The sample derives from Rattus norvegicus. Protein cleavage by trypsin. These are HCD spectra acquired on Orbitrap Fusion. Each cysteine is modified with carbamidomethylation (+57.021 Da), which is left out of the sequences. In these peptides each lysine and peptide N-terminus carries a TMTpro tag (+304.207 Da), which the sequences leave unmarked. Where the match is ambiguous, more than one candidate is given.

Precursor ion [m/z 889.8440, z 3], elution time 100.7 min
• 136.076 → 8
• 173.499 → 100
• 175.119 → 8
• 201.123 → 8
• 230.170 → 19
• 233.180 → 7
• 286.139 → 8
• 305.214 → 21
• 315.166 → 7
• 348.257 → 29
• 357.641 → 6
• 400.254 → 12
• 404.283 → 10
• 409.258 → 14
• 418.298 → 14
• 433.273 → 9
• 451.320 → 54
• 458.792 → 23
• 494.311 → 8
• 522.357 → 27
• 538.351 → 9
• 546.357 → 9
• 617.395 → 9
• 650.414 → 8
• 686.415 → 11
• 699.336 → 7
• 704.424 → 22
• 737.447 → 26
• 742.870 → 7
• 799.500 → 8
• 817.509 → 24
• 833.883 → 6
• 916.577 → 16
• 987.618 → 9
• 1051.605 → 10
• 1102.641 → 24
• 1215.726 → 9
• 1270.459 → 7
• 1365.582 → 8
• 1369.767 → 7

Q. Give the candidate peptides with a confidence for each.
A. {"QLASLVADLQSSVSNLSQAK": "99%"}

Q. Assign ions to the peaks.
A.
y1	451.32
y2	522.36
y4	737.45
b5	817.51
b8	1102.64
b4	704.42
cleaved tag	305.21
b6	916.58
b4-18	686.42
y7	1051.61
b7	987.62
b2	546.36
b1	433.27
b9	1215.73
b3	617.40
int VAD	286.14
b5-18	799.50
y3	650.41
int SL	201.12
int SNL	315.17

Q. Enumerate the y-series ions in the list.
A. y1, y2, y3, y4 and y7.